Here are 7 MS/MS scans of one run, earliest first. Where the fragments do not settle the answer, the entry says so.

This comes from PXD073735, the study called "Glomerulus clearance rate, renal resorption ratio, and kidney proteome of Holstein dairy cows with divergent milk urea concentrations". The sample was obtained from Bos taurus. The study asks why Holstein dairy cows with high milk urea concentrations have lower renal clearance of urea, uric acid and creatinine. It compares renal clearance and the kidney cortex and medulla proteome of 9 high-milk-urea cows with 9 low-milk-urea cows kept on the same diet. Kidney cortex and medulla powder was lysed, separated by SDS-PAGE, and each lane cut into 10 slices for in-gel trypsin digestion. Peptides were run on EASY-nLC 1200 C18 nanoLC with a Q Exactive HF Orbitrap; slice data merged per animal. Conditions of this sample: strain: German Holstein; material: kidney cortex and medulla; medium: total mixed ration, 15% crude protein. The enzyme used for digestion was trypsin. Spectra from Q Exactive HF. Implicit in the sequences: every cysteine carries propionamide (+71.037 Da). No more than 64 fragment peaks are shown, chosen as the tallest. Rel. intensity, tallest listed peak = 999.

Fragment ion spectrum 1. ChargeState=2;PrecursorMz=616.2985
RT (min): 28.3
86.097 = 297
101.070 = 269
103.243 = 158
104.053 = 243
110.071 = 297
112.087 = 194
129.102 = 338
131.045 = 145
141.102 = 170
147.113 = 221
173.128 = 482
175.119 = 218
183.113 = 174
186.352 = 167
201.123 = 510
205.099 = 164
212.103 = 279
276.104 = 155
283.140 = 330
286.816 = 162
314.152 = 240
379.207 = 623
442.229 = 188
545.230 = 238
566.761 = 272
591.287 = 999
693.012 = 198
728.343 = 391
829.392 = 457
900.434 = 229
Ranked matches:
1. VTMATHPDGFR: 99%
Peak annotations: 104.053 is immonium M; 110.071 is immonium H; 112.087 is immonium R-NH3; 173.128 is a2; 175.119 is y1; 183.113 is b2-H2O; 201.123 is b2; 205.099 is internal GF; 314.152 is b3-H2O; 379.207 is y3; 566.761 is y10++; 591.287 is y5; 728.343 is y6; 829.392 is y7; 900.434 is y8

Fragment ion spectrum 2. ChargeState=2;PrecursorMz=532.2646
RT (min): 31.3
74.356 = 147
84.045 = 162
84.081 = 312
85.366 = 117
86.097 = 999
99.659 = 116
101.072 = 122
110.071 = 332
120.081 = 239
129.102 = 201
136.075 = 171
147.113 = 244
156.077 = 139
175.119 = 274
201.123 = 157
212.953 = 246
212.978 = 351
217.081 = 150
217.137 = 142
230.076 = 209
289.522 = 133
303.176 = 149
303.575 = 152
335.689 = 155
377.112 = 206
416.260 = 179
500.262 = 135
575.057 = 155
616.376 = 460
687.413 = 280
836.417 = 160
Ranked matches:
1. DNM(+15.99)ASLIQR: 99%
Peak annotations: 84.045 is immonium Q-NH3; 86.097 is immonium L/I; 101.072 is immonium Q; 175.119 is y1; 230.076 is b2; 303.176 is y2; 377.112 is b3; 416.260 is y3; 500.262 is p-CH4SO++; 616.376 is y5; 687.413 is y6

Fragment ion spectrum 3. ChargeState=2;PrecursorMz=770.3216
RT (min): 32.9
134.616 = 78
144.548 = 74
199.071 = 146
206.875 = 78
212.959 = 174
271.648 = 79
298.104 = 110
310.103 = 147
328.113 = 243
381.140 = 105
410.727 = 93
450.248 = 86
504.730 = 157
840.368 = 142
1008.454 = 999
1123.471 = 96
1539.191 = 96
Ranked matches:
1. ESEADPATCDFQR: 90%
Peak annotations: 199.071 is b2-H2O; 328.113 is b3-H2O; 450.248 is y3; 504.730 is y8++; 840.368 is y6; 1008.454 is y8; 1123.471 is y9

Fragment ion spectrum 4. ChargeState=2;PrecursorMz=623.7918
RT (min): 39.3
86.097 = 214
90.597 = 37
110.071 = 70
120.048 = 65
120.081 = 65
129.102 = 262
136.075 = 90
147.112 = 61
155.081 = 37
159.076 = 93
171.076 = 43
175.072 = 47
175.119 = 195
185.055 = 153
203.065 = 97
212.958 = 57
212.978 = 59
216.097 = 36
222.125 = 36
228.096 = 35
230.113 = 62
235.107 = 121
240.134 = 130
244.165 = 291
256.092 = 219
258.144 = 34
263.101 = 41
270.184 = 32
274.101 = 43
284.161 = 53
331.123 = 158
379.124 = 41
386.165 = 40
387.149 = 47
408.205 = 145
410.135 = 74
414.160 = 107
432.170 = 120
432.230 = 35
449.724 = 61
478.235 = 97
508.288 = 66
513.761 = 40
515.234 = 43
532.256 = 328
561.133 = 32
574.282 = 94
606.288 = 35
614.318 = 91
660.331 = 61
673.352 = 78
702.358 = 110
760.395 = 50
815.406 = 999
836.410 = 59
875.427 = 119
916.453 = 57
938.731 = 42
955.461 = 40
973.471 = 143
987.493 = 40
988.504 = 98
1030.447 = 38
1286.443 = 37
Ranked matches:
1. DSAGTP(+15.99)GLPMER: 80%
2. DSAGTPGLPM(+15.99)ER: 15%
Localization is not certain.
Peak annotations for the leading candidate: 86.097 is immonium L/I; 159.076 is internal SA; 171.076 is internal P(+15.99)G; 175.072 is a2; 175.119 is y1; 185.055 is b2-H2O; 203.065 is b2; 216.097 is internal SAG; 230.113 is internal AGT; 256.092 is b3-H2O; 274.101 is b3; 284.161 is internal P(+15.99)GL; 331.123 is b4; 408.205 is y7++; 414.160 is b5-H2O; 432.170 is b5; 449.724 is y8-H2O++; 478.235 is y9-H2O++; 532.256 is y4; 702.358 is y6; 815.406 is y7; 916.453 is y8; 955.461 is y9-H2O; 973.471 is y9
Likely interfering peptide: DFM(+15.99)YVSQDPK (2+, m/z 623.28): 147.112 is y1; 244.165 is y2; 263.101 is b2; 410.135 is b3; 574.282 is y5; 673.352 is y6; 836.410 is y7

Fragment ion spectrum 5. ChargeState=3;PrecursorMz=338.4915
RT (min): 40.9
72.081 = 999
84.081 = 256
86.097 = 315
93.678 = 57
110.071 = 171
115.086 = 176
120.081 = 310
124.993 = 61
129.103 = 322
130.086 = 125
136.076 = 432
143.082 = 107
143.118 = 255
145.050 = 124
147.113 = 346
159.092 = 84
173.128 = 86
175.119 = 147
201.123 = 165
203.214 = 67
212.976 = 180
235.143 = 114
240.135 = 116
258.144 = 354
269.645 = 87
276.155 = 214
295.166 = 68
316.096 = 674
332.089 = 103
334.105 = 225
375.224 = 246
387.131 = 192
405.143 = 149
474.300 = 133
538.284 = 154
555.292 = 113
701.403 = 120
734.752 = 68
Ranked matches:
1. M(+15.99)EGAAYDLK: 98%
Peak annotations: 84.081 is immonium K-NH3; 86.097 is immonium L/I; 129.103 is y1-H2O; 130.086 is y1-NH3; 136.076 is immonium Y; 147.113 is y1; 269.645 is y4++; 316.096 is b3-H2O; 334.105 is b3; 375.224 is y3; 387.131 is b4-H2O; 405.143 is b4; 538.284 is y4

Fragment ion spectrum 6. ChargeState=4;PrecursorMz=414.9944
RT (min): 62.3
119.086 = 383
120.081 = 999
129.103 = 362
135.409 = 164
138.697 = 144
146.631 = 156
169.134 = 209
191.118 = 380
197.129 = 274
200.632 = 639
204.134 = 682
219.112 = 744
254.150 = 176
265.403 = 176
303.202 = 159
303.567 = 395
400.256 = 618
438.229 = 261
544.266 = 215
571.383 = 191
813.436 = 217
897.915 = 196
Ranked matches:
1. FALPTAHHVLGLPVGK: 90%
Peak annotations: 120.081 is immonium F; 129.103 is y1-H2O; 169.134 is internal PV-CO; 191.118 is a2; 197.129 is internal PV; 200.632 is y4++; 204.134 is y2; 219.112 is b2; 254.150 is internal PVG; 303.202 is y3; 400.256 is y4; 438.229 is b8++; 544.266 is internal PTAHH

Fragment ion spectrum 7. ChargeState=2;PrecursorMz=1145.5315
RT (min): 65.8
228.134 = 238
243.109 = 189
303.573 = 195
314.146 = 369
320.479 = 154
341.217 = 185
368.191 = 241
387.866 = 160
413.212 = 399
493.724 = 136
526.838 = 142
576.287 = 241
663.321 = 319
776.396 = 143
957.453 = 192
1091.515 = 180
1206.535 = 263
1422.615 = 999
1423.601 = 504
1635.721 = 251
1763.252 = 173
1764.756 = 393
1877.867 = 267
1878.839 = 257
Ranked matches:
1. GGQAVLENVSEDGEELSGCLGR: 99%
Peak annotations: 243.109 is b3; 314.146 is b4; 413.212 is b5; 576.287 is y5; 663.321 is y6; 776.396 is y7; 1091.515 is y10; 1206.535 is y11; 1422.615 is y13; 1635.721 is y15; 1764.756 is y16; 1877.867 is y17